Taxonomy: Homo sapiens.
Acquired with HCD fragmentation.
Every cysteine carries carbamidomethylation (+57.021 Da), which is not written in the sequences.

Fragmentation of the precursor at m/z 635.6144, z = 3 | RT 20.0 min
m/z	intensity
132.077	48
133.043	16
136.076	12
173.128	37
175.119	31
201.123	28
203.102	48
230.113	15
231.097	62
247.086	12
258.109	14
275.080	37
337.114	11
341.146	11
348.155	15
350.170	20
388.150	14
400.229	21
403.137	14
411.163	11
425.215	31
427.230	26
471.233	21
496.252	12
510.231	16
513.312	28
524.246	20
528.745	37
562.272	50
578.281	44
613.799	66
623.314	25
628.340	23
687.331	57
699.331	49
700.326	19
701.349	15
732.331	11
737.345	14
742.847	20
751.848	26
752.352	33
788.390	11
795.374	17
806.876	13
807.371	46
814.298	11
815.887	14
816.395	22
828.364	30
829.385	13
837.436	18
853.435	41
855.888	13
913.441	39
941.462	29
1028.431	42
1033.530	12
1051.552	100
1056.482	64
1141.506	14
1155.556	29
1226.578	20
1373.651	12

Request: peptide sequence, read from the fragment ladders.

The 3+ precursor ion, m/z 635.6144, has neutral mass 1903.821 Da.

Starting from water plus a proton (19.018), the y series reads from the C-terminus:
y1 175.119: +156.101 = R
y3 425.215: +250.096 = possibly S + Y
y4 562.272: +137.057 = H
y5 699.331: +137.059 = H
y6 828.364: +129.033 = E
y7 941.462: +113.098 = L/I
y8 1056.482: +115.020 = D
y9 1155.556: +99.074 = V
y10 1226.578: +71.022 = A
y11 1373.651: +147.073 = F
Whole peptide (MH+) minus the last y ion: 531.18 = a gap, not read here

b series | from N-terminus | start H+ (1.007):
b2 275.080: +274.073 = possibly C(+57.02) + N
b3 403.137: +128.057 = Q

Given the precursor mass, the b ion at 403.137 and the y ion at 1373.651 break bonds that are 129.05 apart: E

These steps get as far as <274.073>QEFAVDLEHH<250.096>R, leaving the gaps open. Mass does not tell L from I, so L stands for either.

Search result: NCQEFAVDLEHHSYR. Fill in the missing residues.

274.073: NC[+57.0215], 274.074 by calculation
250.096: SY, 250.095 by calculation
Total: 1903.827 Da calculated, 1903.821 Da from the precursor.

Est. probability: 0.99
Fragment annotation:
* 175.12 = y1
* 425.22 = y3
* 562.27 = y4
* 699.33 = y5
* 350.17 = y5²⁺
* 828.36 = y6
* 941.46 = y7
* 471.23 = y7²⁺
* 1056.48 = y8
* 528.75 = y8²⁺
* 1155.56 = y9
* 578.28 = y9²⁺
* 1226.58 = y10
* 613.80 = y10²⁺
* 1373.65 = y11
* 687.33 = y11²⁺
* 751.85 = y12²⁺
* 815.89 = y13²⁺
* 275.08 = b2
* 403.14 = b3
* 742.85 = y12-H2O²⁺
* 806.88 = y13-H2O²⁺
* 807.37 = y13-NH3²⁺
* 247.09 = a2
* 230.11 = internal QE-CO
* 258.11 = internal QE
* 348.16 = internal EFA
* 133.04 = imm C(cam)
* 136.08 = imm Y
* 752.35 = y12²⁺ iso1
* 816.40 = y13²⁺ iso1